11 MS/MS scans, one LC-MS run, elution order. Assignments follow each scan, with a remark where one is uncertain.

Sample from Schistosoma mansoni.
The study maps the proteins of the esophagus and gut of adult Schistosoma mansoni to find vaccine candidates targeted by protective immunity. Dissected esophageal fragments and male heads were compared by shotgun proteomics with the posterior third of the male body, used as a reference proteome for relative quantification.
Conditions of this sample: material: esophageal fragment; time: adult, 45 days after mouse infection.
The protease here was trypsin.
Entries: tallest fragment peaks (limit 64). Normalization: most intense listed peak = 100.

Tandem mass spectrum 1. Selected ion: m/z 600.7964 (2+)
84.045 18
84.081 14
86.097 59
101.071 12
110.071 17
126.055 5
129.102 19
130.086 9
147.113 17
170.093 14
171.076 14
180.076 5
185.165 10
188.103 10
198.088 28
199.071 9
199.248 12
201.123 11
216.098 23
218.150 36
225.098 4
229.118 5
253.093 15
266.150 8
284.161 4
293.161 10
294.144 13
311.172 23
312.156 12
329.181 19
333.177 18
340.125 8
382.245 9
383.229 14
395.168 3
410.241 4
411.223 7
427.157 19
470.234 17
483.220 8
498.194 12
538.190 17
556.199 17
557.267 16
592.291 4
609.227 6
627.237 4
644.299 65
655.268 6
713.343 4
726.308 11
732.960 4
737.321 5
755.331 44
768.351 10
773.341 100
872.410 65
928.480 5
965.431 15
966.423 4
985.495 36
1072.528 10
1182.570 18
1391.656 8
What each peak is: 147.113 y1, 218.150 y2, 333.177 y3, 470.234 y4, 557.267 y5, 644.299 y6, 773.341 y7, 872.410 y8, 985.495 y9, 1072.528 y10, 216.098 b2, 329.181 b3, 129.102 y1-H2O, 130.086 y1-NH3, 201.123 y2-NH3, 755.331 y7-H2O, 198.088 b2-H2O, 199.071 b2-NH3, 311.172 b3-H2O, 312.156 b3-NH3, 410.241 b4-H2O, 411.223 b4-NH3, 713.343 b7-H2O, 965.431 b9-H2O, 966.423 b9-NH3, 483.220 b9-H2O(2+), 101.071 a1, 188.103 a2, 225.098 internal SH, 229.118 internal VE, 253.093 internal HD, 340.125 internal SHD, 427.157 internal SSHD, 84.045 Imm-E-H2O, 84.081 Imm-K-NH3, 86.097 Imm-L/I, 110.071 Imm-H
Sequence: QSLVESSHDAK [almost certain]
Monoisotopic mass: 1199.5782 Da; Precursor error: +0.0 ppm; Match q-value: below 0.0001; From protein: Erythrocyte membrane protein, putative (A0A5K4F7L8); Position in protein: 968-978

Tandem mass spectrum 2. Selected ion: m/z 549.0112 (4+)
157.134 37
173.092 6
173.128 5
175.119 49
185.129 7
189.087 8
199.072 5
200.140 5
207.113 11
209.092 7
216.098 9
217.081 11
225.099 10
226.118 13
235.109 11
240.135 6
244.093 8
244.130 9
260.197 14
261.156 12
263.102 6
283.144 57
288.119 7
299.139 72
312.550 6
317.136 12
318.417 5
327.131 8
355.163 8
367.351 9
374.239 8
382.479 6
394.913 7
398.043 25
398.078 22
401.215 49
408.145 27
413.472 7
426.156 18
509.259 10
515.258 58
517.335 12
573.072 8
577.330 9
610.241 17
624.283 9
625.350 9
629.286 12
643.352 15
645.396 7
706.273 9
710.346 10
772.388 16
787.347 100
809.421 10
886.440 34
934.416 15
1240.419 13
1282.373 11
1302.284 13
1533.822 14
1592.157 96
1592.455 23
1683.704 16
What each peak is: 175.119 y1, 401.215 y3, 515.258 y4, 643.352 y5, 772.388 y6, 886.440 y7, 327.131 b2, 299.139 a2
Sequence: YYALSHNTDELNEKNPER [highly likely]
Monoisotopic mass: 2192.0134 Da; Precursor error: +1.0 ppm; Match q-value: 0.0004; From protein: Beta-1,4-galactosyltransferase (A0A3Q0KP76); Position in protein: 321-338
Likely interfering peptide: HC[Carbamidomethyl]QPSFDQQSAVIK (3+), giving 260.197 y2, 426.156 b3, 517.335 y5, 610.241 b5, 645.396 y6

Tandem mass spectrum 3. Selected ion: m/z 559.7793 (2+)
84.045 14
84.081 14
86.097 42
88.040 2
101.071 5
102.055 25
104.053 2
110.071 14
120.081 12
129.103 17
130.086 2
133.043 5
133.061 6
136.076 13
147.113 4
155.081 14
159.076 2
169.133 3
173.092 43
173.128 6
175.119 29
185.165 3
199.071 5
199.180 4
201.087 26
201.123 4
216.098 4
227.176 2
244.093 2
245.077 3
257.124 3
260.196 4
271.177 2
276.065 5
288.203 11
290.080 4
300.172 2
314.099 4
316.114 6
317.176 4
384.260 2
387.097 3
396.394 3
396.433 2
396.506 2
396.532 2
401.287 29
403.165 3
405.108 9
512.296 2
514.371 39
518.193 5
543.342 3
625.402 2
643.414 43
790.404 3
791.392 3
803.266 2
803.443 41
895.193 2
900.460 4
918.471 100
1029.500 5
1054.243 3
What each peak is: 175.119 y1, 288.203 y2, 401.287 y3, 514.371 y4, 643.414 y5, 803.443 y6, 918.471 y7, 201.087 b2, 316.114 b3, 271.177 y2-NH3, 384.260 y3-NH3, 625.402 y5-H2O, 900.460 y7-H2O, 1029.500 y8-H2O, 173.092 a2, 199.180 internal IL-CO, 227.176 internal IL, 245.077 internal ED, 276.065 internal DC[Carbamidomethyl], 290.080 internal C[Carbamidomethyl]E, 387.097 internal EDC[Carbamidomethyl]-H2O, 403.165 internal C[Carbamidomethyl]EI, 405.108 internal EDC[Carbamidomethyl], 518.193 internal DC[Carbamidomethyl]EI, 84.045 Imm-E-H2O, 86.097 Imm-L/I, 88.040 Imm-D, 102.055 Imm-E, 133.043 Imm-C(cam)
Sequence: AEDC[Carbamidomethyl]EILIR [almost certain]
Monoisotopic mass: 1117.5438 Da; Precursor error: +0.3 ppm; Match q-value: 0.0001; From protein: Complex III assembly factor LYRM7 (A0AA82N824); Position in protein: 61-69

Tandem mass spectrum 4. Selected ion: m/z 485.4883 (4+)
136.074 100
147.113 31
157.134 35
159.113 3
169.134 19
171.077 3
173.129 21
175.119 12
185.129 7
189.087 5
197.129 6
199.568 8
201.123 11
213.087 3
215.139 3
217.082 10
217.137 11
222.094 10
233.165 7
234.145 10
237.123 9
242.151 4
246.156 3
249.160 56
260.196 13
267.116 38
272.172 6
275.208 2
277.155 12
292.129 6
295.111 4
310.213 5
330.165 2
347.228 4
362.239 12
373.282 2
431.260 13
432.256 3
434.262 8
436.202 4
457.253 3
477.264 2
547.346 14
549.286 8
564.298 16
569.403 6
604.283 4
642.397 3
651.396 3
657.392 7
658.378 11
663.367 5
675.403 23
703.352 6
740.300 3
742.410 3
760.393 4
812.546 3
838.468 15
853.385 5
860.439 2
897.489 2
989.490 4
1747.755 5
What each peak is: 147.113 y1, 275.208 y2, 362.239 y3, 477.264 y4, 564.298 y5, 663.367 y6, 277.155 b2, 989.490 y9-CH4SO, 249.160 a2, 136.074 Imm-Y
Sequence: LYLMDLHENM[Oxidation]VSDSKK [about even]; else LYLM[Oxidation]DLHENMVSDSKK [less likely]
Localization is not certain.
From protein: C2 domain-containing protein (A0A5K4F3F5); Position in protein: 702-717

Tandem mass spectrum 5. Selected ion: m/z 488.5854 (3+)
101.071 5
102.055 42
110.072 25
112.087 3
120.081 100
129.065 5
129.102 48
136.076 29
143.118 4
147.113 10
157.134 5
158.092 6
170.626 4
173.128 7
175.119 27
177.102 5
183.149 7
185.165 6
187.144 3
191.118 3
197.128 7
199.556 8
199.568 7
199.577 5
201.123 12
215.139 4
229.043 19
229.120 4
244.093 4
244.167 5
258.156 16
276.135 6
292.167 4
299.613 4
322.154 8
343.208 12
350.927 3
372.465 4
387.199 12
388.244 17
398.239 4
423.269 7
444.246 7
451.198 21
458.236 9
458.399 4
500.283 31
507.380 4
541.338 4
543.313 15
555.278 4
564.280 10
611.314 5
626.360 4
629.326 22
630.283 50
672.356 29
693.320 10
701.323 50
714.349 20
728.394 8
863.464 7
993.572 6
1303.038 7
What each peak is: 175.119 y1, 322.154 y2, 451.198 y3, 564.280 y4, 693.320 y5, 444.246 b4, 543.313 b5, 672.356 b6, 158.092 y1-NH3, 258.156 y2-CH4SO, 387.199 y3-CH4SO, 500.283 y4-CH4SO, 629.326 y5-CH4SO, 728.394 y6-CH4SO, 102.055 Imm-E, 112.087 Imm-R-NH3
Sequence: KLSDVEVELEM[Oxidation]R [almost certain]
Monoisotopic mass: 1462.7337 Da; Precursor error: +0.4 ppm; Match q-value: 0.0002; From protein: Thimet oligopeptidase (M03 family) (G4LW91); Position in protein: 86-97

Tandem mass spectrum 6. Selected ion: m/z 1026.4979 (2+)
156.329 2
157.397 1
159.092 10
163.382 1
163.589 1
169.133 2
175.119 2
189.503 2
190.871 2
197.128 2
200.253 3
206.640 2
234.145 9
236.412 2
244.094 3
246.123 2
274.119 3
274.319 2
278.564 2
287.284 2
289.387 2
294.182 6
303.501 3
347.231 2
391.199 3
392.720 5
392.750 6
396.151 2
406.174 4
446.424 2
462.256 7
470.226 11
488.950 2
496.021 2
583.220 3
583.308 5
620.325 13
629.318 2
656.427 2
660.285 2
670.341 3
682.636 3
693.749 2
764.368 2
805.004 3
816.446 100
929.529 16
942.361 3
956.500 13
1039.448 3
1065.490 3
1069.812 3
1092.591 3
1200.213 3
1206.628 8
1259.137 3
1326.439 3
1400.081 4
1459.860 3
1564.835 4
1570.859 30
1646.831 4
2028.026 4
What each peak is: 234.145 y2, 347.231 y3, 462.256 y4, 620.325 y6, 816.446 y8, 929.529 y9, 1092.591 y10, 1206.628 y11, 274.119 b2, 1646.831 y15-NH3, 246.123 a2, 169.133 internal PV-CO, 197.128 internal PV, 244.094 internal DQ, 391.199 internal INY, 470.226 internal PVSAD, 583.308 internal PVSADI, 159.092 Imm-W
Sequence: WSDQTDINYIPVSADISK [almost certain]
Monoisotopic mass: 2050.9848 Da; Precursor error: -1.7 ppm; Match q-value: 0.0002

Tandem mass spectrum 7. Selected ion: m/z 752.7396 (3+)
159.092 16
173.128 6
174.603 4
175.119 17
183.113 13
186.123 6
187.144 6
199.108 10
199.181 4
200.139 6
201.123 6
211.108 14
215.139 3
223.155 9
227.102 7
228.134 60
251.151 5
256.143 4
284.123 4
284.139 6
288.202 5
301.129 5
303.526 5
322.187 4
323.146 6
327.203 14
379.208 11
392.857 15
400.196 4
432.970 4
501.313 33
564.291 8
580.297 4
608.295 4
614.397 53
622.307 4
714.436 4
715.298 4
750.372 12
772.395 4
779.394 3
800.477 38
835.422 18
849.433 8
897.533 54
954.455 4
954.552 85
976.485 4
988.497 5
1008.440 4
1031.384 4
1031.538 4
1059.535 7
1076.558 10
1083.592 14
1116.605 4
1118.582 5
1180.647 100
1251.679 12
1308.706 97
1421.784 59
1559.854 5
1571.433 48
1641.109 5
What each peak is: 175.119 y1, 288.202 y2, 501.313 y4, 614.397 y5, 800.477 y6, 897.533 y7, 954.552 y8, 1083.592 y9, 1180.647 y10, 1251.679 y11, 1308.706 y12, 1421.784 y13, 228.134 b2, 327.203 b3, 835.422 b7, 1076.558 b10, 211.108 b2-NH3, 988.497 b9-NH3, 1059.535 b10-NH3, 976.485 b18-NH3(2+), 200.139 a2, 199.108 internal PE-CO, 223.155 internal HL-CO, 227.102 internal PE, 251.151 internal HL, 256.143 internal PW-CO, 284.123 internal PEG, 284.139 internal PW, 301.129 internal WN, 322.187 internal AHL, 323.146 internal NAH, 379.208 internal AHLG, 400.196 internal NVW, 159.092 Imm-W
Sequence: INVWNAHLGAPEGPWINVIR [almost certain]
Monoisotopic mass: 2255.1964 Da; Precursor error: +0.3 ppm; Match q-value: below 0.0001

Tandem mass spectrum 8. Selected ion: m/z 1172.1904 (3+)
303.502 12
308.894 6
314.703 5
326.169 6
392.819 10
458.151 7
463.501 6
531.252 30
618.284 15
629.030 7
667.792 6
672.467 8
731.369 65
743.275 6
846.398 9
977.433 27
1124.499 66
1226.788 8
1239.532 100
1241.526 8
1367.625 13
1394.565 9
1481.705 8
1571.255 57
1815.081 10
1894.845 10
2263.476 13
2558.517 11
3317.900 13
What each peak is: 531.252 y5, 618.284 y6, 731.369 y7, 846.398 y8, 977.433 y9, 1124.499 y10, 1239.532 y11, 1367.625 y12, 458.151 b4
Sequence: [Acetyl]-ADNDGQESGAQQRVEDEYLKDFMDLSPSGDR [highly likely]
Monoisotopic mass: 3513.5226 Da; Precursor error: +7.6 ppm; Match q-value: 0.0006

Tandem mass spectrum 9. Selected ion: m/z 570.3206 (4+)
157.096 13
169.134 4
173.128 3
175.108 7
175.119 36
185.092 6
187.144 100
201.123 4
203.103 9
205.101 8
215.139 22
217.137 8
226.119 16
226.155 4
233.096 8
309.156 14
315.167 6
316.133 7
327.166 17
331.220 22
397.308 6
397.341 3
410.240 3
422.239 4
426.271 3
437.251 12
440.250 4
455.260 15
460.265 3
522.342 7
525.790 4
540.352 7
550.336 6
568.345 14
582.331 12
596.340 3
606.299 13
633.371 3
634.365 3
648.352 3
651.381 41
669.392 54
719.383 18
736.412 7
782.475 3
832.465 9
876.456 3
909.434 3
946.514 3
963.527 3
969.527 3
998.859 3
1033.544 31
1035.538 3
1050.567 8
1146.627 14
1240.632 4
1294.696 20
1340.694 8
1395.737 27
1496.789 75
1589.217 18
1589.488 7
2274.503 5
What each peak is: 175.119 y1, 331.220 y2, 460.265 y3, 736.412 y5, 963.527 y7, 1050.567 y8, 525.790 y8(2+), 582.331 y9(2+), 1294.696 y10, 1395.737 y11, 1496.789 y12, 215.139 b2, 568.345 b5, 669.392 b6, 782.475 b7, 606.299 y4-NH3, 719.383 y5-NH3, 832.465 y6-NH3, 946.514 y7-NH3, 1033.544 y8-NH3, 1146.627 y9-NH3, 550.336 b5-H2O, 651.381 b6-H2O, 187.144 a2, 540.352 a5, 173.128 internal LS-CO, 175.108 internal TT-CO, 185.092 internal TT-H2O, 201.123 internal LS, 203.103 internal TT, 205.101 internal TM-CO, 226.119 internal PQ, 226.155 internal KP, 233.096 internal TM, 309.156 internal PQT-H2O, 315.167 internal LSN, 327.166 internal PQT, 440.250 internal PQTI, 455.260 internal KPQT
Sequence: TIKPQTITTMLSNLLYERR [almost certain]
Monoisotopic mass: 2277.2515 Da; Precursor error: +0.8 ppm; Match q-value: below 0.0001; From protein: Proteasome subunit beta (G4LUJ6); Position in protein: 81-99

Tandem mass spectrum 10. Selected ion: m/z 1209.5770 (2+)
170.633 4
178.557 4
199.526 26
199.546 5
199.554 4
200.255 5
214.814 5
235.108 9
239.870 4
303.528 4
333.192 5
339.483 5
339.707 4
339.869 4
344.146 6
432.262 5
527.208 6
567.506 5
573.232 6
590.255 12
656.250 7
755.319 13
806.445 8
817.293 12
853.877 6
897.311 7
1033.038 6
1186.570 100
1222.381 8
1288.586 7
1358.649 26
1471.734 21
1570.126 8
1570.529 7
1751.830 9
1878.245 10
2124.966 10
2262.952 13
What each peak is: 333.192 y2, 432.262 y3, 1186.570 y10, 1358.649 y12, 1471.734 y13, 590.255 b5, 573.232 b5-NH3, 817.293 b7-NH3, 235.108 a2, 344.146 internal VDE, 527.208 internal PEGQD, 656.250 internal PEGQDE
Sequence: DFNNVDEILTAPEGQDEVVWK [highly likely]
Monoisotopic mass: 2417.1387 Da; Precursor error: +0.3 ppm; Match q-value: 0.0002; From protein: Mps one binder kinase activator-like 3 (Mob1 homolog 3) (Mob3) (A0A3Q0KK46); Position in protein: 48-68

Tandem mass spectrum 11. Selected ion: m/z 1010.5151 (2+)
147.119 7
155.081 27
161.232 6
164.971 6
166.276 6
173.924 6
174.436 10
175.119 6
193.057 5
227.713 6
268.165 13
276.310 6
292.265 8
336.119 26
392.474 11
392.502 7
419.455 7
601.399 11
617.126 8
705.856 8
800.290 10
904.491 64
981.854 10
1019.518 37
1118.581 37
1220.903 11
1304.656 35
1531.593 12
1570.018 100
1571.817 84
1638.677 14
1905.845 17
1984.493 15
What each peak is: 175.119 y1, 601.399 y5, 904.491 y8, 1019.518 y9, 1118.581 y10, 1304.656 y11, 1571.817 y14, 336.119 b3, 155.081 internal PG, 268.165 internal IPG
Sequence: GDYIPGLWVDGMDILTVR [highly likely]
Monoisotopic mass: 2019.0135 Da; Precursor error: +1.0 ppm; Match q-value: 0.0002